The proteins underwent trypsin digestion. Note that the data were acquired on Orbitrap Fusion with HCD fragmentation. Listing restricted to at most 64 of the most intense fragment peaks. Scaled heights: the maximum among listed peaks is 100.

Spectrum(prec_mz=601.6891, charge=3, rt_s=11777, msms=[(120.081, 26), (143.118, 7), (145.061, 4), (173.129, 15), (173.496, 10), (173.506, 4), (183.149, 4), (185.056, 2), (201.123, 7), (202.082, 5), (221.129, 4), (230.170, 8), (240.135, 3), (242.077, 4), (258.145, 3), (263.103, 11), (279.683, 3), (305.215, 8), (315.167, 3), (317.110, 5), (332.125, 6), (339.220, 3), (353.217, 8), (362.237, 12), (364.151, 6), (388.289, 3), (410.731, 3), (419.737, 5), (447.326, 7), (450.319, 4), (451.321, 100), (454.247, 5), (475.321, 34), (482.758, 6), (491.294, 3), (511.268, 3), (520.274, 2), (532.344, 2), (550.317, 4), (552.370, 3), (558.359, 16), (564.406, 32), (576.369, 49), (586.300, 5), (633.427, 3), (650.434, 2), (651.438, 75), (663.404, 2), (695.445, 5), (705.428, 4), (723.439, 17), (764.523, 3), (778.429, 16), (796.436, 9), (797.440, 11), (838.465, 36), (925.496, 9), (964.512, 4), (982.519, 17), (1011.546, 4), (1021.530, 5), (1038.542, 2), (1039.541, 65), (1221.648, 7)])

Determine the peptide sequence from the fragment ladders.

Neutral precursor mass: 1802.045 Da, from m/z 601.6891 at charge 3+.

y-ion ladder, read starting at the C-terminus, from H2O plus a proton (19.018):
y1 451.321: +432.303 = K(+304.21)
y2 564.406: +113.085 = L/I
y3 651.438: +87.032 = S
y4 764.523: +113.085 = L/I
Going from the last y ion to the whole peptide (MH+): 1038.53 = residues not identified by this step

b ions: N-terminus first, starting mass one proton (1.007):
b1 362.237: +361.230 = G with the terminal +304.21
b2 475.321: +113.084 = L/I
b3 576.369: +101.048 = T
b4 723.439: +147.070 = F
b5 838.465: +115.026 = D
b6 925.496: +87.031 = S
b7 982.519: +57.023 = G
b8 1039.541: +57.022 = G

The spectrum matches (tmtpro)-GITFDSGGISIK(tmtpro), whose calculated mass is 1802.043 Da. The mass differences alone cannot distinguish L from I.

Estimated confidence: 99%
Peaks accounted for:
m/z 120.081: imm(F)
m/z 145.061: int. SG
m/z 173.129: int. IS-CO
m/z 201.123: int. IS
m/z 202.082: int. SGG
m/z 240.135: int. GIS-H2O
m/z 258.145: int. GIS
m/z 263.103: int. FD
m/z 305.215: cleaved tag
m/z 315.167: int. SGGI
m/z 317.110: int. DSGG
m/z 362.237: b1
m/z 364.151: int. TFD
m/z 447.326: a2
m/z 451.321: y1
m/z 475.321: b2
m/z 558.359: b3-H2O
m/z 564.406: y2
m/z 576.369: b3
m/z 633.427: y3-H2O
m/z 651.438: y3
m/z 695.445: a4
m/z 705.428: b4-H2O
m/z 723.439: b4
m/z 764.523: y4
m/z 838.465: b5
m/z 925.496: b6
m/z 964.512: b7-H2O
m/z 982.519: b7
m/z 1011.546: a8
m/z 1021.530: b8-H2O
m/z 1039.541: b8
m/z 1221.648: b10-H2O